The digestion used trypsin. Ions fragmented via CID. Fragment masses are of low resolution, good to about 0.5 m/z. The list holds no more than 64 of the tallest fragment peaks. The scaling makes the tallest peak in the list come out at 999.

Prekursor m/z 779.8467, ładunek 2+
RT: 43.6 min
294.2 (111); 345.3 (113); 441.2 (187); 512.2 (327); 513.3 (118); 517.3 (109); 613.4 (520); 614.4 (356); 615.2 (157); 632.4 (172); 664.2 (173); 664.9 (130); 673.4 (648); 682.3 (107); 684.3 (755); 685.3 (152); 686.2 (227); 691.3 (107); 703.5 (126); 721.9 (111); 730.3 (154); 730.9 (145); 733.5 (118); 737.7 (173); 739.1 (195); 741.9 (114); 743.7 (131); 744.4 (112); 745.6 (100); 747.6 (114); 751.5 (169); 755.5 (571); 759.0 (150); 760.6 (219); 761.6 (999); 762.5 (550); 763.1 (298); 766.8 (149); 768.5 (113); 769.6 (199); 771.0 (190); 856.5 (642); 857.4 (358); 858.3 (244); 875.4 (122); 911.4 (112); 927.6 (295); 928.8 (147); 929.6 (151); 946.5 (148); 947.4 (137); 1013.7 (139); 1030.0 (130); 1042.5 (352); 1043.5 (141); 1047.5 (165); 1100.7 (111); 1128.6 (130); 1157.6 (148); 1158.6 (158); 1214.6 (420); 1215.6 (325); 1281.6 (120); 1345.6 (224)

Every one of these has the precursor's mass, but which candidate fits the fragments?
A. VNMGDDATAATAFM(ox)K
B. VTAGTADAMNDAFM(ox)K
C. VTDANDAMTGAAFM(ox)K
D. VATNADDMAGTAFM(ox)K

Option A, VNMGDDATAATAFM(ox)K.

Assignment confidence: firm, 99%
Ion assignments:
294.2  y2
345.3  b3
441.2  y3
512.2  y4
513.3  y4 M+1
517.3  b5
613.4  y5
632.4  b6
673.4  y13++
684.3  y6
686.2  b7-NH3
755.5  y7
771.0  p-H2O++
856.5  y8
857.4  y8 M+1
875.4  b9
927.6  y9
946.5  b10
1042.5  y10
1043.5  y10 M+1
1047.5  b11
1157.6  y11
1214.6  y12
1215.6  y12 M+1
1345.6  y13